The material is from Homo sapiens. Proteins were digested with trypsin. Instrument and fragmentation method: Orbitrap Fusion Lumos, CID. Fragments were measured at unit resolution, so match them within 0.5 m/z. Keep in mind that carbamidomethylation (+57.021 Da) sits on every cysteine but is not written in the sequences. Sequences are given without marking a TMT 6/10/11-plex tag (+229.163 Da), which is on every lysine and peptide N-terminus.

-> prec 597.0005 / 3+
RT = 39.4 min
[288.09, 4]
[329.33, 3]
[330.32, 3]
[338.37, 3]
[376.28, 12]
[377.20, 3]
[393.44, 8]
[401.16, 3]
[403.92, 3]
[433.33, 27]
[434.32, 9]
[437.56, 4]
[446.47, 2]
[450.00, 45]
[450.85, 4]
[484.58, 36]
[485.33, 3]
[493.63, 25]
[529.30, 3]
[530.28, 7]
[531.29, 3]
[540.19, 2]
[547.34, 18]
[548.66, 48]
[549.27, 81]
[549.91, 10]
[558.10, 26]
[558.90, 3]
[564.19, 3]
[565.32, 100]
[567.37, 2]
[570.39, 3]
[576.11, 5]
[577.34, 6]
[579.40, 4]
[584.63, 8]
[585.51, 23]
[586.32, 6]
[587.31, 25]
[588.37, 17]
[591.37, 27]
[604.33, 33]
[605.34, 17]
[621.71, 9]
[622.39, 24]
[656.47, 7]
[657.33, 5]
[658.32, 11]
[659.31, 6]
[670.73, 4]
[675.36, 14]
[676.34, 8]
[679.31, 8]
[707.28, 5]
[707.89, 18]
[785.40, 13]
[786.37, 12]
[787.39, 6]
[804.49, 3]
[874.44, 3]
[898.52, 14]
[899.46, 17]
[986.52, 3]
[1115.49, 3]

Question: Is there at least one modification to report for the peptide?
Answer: No, none to report.

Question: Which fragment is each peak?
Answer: 376.28 [y1], 433.33 [y2], 547.34 [y3], 604.33 [y4], 675.36 [y5], 804.49 [y6], 446.47 [y7(2+)], 656.47 [b5], 785.40 [b6], 393.44 [b6(2+)], 898.52 [b7], 450.00 [b7(2+)], 621.71 [b11(2+)], 529.30 [y3-H2O], 530.28 [y3-NH3], 587.31 [y4-NH3], 658.32 [y5-NH3], 874.44 [y7-NH3], 986.52 [y8-H2O], 484.58 [b8-H2O(2+)], 549.27 [b9-H2O(2+)], 493.63 [b8(2+) or y8-H2O(2+)], 591.37 [prec-H2O(3+)], 377.20 [y1 isotope], 434.32 [y2 isotope], 531.29 [y3-NH3 isotope], 605.34 [y4 isotope], 676.34 [y5 isotope]

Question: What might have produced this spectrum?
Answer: AVQGAELSEAGNGK (99%)

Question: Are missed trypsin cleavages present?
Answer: Missed cleavages: none.

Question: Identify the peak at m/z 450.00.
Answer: The ion at m/z 450.00 is b7(2+), corresponding to the first 7 residues (AVQGAEL), charge 2+.

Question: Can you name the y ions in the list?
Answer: y1, y2, y3, y4, y5, y6 and y7.

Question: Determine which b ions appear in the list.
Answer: b5, b6, b7 and b11.